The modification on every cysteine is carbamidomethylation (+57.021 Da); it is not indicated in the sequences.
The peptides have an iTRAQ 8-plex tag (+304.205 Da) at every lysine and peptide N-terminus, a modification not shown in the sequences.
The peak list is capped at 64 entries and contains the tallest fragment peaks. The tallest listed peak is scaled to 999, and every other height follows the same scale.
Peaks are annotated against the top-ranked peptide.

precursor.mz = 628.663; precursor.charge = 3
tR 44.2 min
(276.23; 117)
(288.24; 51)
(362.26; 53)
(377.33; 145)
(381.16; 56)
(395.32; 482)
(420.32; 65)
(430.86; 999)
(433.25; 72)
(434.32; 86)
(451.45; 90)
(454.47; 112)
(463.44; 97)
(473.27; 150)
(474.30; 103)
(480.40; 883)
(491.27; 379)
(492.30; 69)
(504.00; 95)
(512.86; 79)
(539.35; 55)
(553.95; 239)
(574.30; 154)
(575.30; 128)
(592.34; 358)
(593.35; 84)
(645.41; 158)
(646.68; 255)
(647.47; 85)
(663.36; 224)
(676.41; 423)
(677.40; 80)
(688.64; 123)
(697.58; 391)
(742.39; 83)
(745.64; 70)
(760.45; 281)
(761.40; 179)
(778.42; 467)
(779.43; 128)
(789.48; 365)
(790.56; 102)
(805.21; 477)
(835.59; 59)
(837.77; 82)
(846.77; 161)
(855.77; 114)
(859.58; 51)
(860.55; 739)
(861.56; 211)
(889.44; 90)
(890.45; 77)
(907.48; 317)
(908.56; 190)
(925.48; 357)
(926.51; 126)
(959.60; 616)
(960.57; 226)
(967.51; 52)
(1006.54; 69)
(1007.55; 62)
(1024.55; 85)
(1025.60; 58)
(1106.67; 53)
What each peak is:
mz,ion
276.23,y2 +TR
377.33,y3 +T
592.34,y5 +TN
663.36,y6 +A
778.42,y7 +D
925.48,y8 +F
463.44,y8++
1024.55,y9 +V
512.86,y9++
434.32,b1 +E
676.41,b4 +GGQ
789.48,b5 +I
860.55,b6 +A
959.60,b7 +V
480.40,b7++
1106.67,b8 +F
553.95,b8++
805.21,b13++
855.77,b14++ +T
574.30,y5-H2O
645.41,y6-H2O
1006.54,y9-H2O
539.35,y10-H2O++
745.64,b12-H2O++
473.27,b2-H2O or y4-H2O
491.27,y4 or b2
688.64,b11-H2O++ or y13-H2O++
697.58,y13++ or b11++
593.35,y5 M+1
677.40,b4 M+1
779.43,y7 M+1
790.56,b5 M+1
861.56,b6 M+1
926.51,y8 M+1
960.57,b7 M+1
1025.60,y9 M+1
Likeliest peptide: EGGQIAVFDATNTTR - secure
Modified residues: only the fixed ones; Backbone bonds with an ion: 11 of 14; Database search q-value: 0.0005; Measured neutral mass: 1882.967 Da; Order not fixed by the main ion series: G2-Q4, T11-N12

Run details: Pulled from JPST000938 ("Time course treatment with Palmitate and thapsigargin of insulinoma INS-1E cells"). The sample comes from Rattus rattus. Conditions of this sample: material: INS-1E insulinoma cells; strain: INS-1E. The digesting enzyme was trypsin. MS/MS on LTQ Orbitrap Velos, fragmentation by CID. Expect fragment mass errors of up to 0.5 m/z.